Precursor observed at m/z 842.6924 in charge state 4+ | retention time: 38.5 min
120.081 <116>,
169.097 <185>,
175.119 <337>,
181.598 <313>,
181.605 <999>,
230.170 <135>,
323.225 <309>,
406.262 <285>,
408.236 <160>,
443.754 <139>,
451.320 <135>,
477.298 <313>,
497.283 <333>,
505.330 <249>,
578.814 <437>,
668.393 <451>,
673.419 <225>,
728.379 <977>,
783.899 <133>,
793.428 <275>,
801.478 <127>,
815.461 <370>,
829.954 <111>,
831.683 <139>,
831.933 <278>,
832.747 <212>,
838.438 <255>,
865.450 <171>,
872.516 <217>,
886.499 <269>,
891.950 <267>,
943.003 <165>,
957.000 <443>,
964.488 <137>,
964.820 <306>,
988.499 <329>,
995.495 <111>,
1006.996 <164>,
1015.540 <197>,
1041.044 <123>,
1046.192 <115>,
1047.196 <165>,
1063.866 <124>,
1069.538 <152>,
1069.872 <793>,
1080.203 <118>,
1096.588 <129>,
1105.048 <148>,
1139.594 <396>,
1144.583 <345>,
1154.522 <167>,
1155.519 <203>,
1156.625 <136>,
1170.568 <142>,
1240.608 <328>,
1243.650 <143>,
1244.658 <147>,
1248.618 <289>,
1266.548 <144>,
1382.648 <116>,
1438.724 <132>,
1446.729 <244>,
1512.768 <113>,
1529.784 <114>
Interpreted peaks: no assignments
Candidate peptides: none found

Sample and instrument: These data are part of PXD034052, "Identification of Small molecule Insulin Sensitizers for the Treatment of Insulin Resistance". The sample material stems from Mus musculus. Conditions of this sample: multiplex: pooled TMTpro-16plex channels of mixed experimental conditions. The digest was prepared with trypsin. Peptides were fragmented with HCD and the spectra were recorded on Orbitrap Eclipse.